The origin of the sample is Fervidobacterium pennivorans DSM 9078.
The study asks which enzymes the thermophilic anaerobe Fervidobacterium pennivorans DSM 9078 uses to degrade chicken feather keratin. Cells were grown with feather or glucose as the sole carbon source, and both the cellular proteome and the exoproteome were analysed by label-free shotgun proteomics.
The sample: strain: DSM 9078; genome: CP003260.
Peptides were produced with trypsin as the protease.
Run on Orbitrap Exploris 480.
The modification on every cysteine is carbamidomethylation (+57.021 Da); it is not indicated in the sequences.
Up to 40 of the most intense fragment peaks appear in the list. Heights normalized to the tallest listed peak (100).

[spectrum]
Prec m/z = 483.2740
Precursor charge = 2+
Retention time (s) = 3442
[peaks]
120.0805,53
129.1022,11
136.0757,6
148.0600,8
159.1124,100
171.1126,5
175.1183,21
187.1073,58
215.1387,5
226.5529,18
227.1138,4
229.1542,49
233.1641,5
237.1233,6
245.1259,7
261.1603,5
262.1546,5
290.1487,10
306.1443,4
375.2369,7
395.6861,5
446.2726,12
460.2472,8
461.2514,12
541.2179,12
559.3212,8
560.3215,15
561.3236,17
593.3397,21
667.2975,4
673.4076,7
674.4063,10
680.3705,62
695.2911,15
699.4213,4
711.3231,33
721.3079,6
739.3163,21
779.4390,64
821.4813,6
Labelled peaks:
120.0805,imm(F)
159.1124,a2
175.1183,y1
187.1073,b2
245.1259,y2-17
306.1443,internal-SFA
375.2369,y3
446.2726,y4
593.3397,y5
680.3705,y6
779.4390,y7
Assignment: SVVSFAISR
P(correct): 0.99
Protein match: P-loop-containing kinase (Ferpe_1470, H9UDE6) | Taxon: Fervidobacterium pennivorans | Observed mass: 964.533 Da | Order not fixed by the main ion series: S1-V2, I7-S8